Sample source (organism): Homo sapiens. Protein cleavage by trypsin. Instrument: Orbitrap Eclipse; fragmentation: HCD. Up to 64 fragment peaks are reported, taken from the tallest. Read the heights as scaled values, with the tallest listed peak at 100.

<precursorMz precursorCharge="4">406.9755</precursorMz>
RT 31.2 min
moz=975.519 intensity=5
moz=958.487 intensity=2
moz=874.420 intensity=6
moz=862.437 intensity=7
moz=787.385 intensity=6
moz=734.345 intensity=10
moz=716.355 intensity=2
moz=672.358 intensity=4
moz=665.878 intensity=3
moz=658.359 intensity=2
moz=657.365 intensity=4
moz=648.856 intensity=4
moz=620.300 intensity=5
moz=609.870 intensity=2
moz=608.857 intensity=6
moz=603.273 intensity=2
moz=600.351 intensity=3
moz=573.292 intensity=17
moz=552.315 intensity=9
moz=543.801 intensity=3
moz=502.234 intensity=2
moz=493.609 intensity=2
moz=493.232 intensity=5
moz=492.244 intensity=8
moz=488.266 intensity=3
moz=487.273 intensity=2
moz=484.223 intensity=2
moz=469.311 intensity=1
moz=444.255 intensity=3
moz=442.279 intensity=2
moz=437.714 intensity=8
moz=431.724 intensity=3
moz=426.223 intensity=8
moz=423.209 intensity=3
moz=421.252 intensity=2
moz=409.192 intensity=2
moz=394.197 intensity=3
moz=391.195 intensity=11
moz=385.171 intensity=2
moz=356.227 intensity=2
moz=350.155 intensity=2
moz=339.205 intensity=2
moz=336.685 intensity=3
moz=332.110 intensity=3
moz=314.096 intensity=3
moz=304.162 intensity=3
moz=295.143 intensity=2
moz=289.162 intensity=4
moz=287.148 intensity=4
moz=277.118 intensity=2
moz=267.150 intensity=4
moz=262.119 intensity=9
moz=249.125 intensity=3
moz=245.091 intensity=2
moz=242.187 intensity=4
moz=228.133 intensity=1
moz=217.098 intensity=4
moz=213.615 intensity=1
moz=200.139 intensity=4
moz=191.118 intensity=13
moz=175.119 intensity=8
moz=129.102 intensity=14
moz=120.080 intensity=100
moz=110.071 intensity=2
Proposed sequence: FFNLKLKNQTSER - 99%
Modifications: none; Formula: C73H117N21O21; Calculated mass: 1623.8733 Da; Intensity explained: 60%; Backbone bonds with an ion: 11 of 12; Protein: Poly(A) RNA polymerase, mitochondrial (MTPAP, Q9NVV4); Species: Homo sapiens
Peak assignments: Imm-F 120.08, y3 391.20, y6 734.35, y9++ 552.32, internal FN 262.12, y4 492.24, y1 175.12, y7 862.44, y10++ 608.86, y5 620.30, y8 975.52, internal LK 242.19, a2 267.15, y11-NH3++ 657.37, y8++ 488.27, y11+++ 444.26, y11++ 665.88, y9-NH3++ 543.80, y10-NH3++ 600.35, y7++ 431.72, y2 304.16, y7-NH3++ 423.21, y5-NH3 603.27, b2 295.14, b3 409.19, y8-NH3 958.49, internal NLKL 469.31
Probably co-isolated: AFESDVFHNR, charge 3, m/z 407.86; its peaks: y2 289.16, y3 426.22, y4 573.29, y5 672.36, y6 787.39, y7 874.42